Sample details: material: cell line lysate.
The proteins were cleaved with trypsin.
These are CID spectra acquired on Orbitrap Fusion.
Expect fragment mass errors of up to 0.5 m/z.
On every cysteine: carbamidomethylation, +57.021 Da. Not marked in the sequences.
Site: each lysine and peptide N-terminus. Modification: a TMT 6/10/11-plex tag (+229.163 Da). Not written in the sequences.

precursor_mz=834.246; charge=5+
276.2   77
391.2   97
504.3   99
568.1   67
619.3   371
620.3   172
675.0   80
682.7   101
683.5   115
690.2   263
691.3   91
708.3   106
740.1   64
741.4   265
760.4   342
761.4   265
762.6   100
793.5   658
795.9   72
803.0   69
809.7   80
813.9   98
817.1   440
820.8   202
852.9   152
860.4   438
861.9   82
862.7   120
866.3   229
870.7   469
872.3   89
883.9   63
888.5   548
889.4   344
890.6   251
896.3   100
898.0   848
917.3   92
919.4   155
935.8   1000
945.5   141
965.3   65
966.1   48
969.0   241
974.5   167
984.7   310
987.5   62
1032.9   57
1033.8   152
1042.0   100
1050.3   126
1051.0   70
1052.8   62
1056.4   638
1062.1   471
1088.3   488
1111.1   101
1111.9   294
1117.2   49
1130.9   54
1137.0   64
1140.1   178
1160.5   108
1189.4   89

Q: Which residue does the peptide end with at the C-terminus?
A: Arginine, i.e. R.

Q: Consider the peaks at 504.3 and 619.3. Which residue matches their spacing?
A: The spacing comes out at 115.0. That corresponds to aspartate (D), residue mass 115.0.

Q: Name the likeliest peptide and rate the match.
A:
* FEAPEALFQPHLINVEGVGVAELLFNTIQAADIDTR 0.99

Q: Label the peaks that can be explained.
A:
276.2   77 [y2+]
391.2   97 [y3+]
504.3   99 [y4+]
568.1   67 [?]
619.3   371 [y5+]
620.3   172 [y5+ isotope]
675.0   80 [?]
682.7   101 [?]
683.5   115 [?]
690.2   263 [y6+]
691.3   91 [y6+ isotope]
708.3   106 [?]
740.1   64 [?]
741.4   265 [?]
760.4   342 [?]
761.4   265 [?]
762.6   100 [?]
793.5   658 [?]
795.9   72 [y14++]
803.0   69 [?]
809.7   80 [?]
813.9   98 [?]
817.1   440 [?]
820.8   202 [?]
852.9   152 [?]
860.4   438 [y15++]
861.9   82 [b13++]
862.7   120 [?]
866.3   229 [?]
870.7   469 [?]
872.3   89 [y8-NH3+]
883.9   63 [?]
888.5   548 [?]
889.4   344 [?]
890.6   251 [?]
896.3   100 [y16++]
898.0   848 [?]
917.3   92 [?]
919.4   155 [b14++]
935.8   1000 [?]
945.5   141 [y17++]
965.3   65 [?]
966.1   48 [?]
969.0   241 [?]
974.5   167 [y18++]
984.7   310 [?]
987.5   62 [b7+]
1032.9   57 [b16++]
1033.8   152 [?]
1042.0   100 [?]
1050.3   126 [?]
1051.0   70 [?]
1052.8   62 [?]
1056.4   638 [?]
1062.1   471 [?]
1088.3   488 [?]
1111.1   101 [b18++]
1111.9   294 [?]
1117.2   49 [?]
1130.9   54 [?]
1137.0   64 [?]
1140.1   178 [?]
1160.5   108 [?]
1189.4   89 [b20++]

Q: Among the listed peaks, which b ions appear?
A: b7, b13, b14, b16, b18 and b20.

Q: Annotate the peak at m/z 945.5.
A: m/z 945.5: y17++, the last 17 residues (VAELLFNTIQAADIDTR), charge 2+.